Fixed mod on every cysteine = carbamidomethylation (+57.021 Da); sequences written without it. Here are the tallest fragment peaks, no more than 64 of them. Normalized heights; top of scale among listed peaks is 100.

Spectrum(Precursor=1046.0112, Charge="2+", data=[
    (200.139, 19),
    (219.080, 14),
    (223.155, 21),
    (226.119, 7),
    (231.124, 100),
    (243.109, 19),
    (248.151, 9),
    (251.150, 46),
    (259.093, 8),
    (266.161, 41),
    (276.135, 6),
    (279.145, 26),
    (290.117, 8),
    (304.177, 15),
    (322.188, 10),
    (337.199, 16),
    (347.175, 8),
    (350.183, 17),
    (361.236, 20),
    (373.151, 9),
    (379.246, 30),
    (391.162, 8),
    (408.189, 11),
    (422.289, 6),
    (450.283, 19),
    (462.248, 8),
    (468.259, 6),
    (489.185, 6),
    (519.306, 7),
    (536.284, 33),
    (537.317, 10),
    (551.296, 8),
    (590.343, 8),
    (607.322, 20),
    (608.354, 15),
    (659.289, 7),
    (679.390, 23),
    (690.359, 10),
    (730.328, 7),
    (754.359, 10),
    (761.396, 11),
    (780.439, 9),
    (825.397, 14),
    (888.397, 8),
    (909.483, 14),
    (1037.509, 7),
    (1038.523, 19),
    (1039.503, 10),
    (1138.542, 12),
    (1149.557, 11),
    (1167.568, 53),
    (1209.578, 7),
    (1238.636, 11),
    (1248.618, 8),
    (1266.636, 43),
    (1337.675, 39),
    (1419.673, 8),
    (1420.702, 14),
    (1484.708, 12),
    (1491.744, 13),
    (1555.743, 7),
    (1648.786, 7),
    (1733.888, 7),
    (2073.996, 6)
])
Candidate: KHLASAATEEEVAM(ox)AKNQF [99%]
PTMs: oxidation on M14 | Chemical formula: C89H143N25O31S | Calculated monoisotopic mass: 2090.0103 Da | Precursor error: -1.2 ppm | Explained intensity: 74% | Backbone bonds with an ion: 15 of 18 | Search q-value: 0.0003 | Order taken from the database: K1-H2, N17-F19
Peaks accounted for: b11 at 1167.568, int(HL) at 251.150, b12 at 1266.636, b2 at 266.161, b13 at 1337.675, y4 at 536.284, b3 at 379.246, b7 at 679.390, int(HL-CO) at 223.155, b3-H2O at 361.236, y5 at 607.322, b4 at 450.283, int(AK) at 200.139, int(NQ) at 243.109, b10 at 1038.523, b6 at 608.354, int(AM(ox)) at 219.080, b14-CH4SO at 1420.702, y7 at 825.397, b9 at 909.483, b15-CH4SO at 1491.744, b14 at 1484.708, a12 at 1238.636, y7-CH4SO at 761.396, b11-H2O at 1149.557, y3 at 408.189, b5 at 537.317, int(HLA) at 322.188, y6 at 754.359, y6-CH4SO at 690.359, b8 at 780.439, b2-H2O at 248.151, int(M(ox)AK) at 347.175, int(AM(ox)A) at 290.117, int(EE) at 259.093, y3-NH3 at 391.162, y13-CH4SO at 1419.673, b12-H2O at 1248.618, b6-H2O at 590.343, parent-NH3²⁺ at 1037.509, y16-CH4SO at 1648.786, b15 at 1555.743, b5-H2O at 519.306, b17-CH4SO at 1733.888, a4 at 422.289, int(TEEE) at 489.185, y2-H2O at 276.135

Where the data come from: Species sampled: Caenorhabditis elegans. Experimental condition: strain: syp-4::ha(ie29); gfp::cosa-1(meIs8); genotype: HA-tagged SYP-4, GFP-tagged COSA-1; material: meiotic nuclei from germline; time: young adult (48 hours after L1); medium: peptone-enriched nematode growth medium with E. coli OP50; treatment: bait: anti-HA antibody (SYP-4::HA); extract: anti-HA immunoprecipitation, in-gel digestion. Peptides were generated by digestion with chymotrypsin.